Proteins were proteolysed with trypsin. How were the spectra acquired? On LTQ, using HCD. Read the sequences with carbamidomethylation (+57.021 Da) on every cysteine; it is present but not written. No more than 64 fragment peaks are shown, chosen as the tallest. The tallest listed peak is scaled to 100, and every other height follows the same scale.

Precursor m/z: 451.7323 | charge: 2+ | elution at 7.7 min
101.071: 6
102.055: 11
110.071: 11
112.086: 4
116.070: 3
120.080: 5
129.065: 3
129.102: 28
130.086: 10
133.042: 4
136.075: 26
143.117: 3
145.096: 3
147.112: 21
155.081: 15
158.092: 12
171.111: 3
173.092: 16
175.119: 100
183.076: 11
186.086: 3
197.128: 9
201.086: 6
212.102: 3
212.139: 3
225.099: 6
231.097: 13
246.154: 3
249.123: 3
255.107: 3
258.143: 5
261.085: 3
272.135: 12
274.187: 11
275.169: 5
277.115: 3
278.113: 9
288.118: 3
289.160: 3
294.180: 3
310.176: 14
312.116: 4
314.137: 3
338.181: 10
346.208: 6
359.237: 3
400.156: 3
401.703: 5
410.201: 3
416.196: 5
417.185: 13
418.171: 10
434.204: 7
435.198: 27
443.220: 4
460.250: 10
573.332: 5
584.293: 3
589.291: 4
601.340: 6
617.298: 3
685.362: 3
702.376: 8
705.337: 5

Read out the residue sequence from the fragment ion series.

For precursor m/z 451.7323 and charge 2+: neutral mass 901.450 Da.

Reading from the C-terminal end, the y series starts at water plus a proton (19.018):
y1 147.112: +128.094 = K
y2 275.169: +128.057 = Q
y3 346.208: +71.039 = A
y4 460.250: +114.042 = N
y5 573.332: +113.082 = L/I
y6 702.376: +129.044 = E
Step from the last y ion to MH+: 200.08 = a gap consistent with A + E

What the steps support is <gap 200.08>ELNAQK; they leave the rest open. L = Leu or Ile.

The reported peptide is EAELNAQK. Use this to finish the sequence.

200.08 Da is EA, whose residues add up to 200.080.
Whole peptide: calculated 901.451 Da, measured 901.450.

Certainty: 99%
Peak labels:
129.102: y1-18
147.112: y1
173.092: a2
102.055: a1
183.076: b2-18
460.250: y4
130.086: y1-17
702.376: y6
101.071: Imm-Q
201.086: b2
346.208: y3
573.332: y5
258.143: y2-17
275.169: y2
312.116: b3-18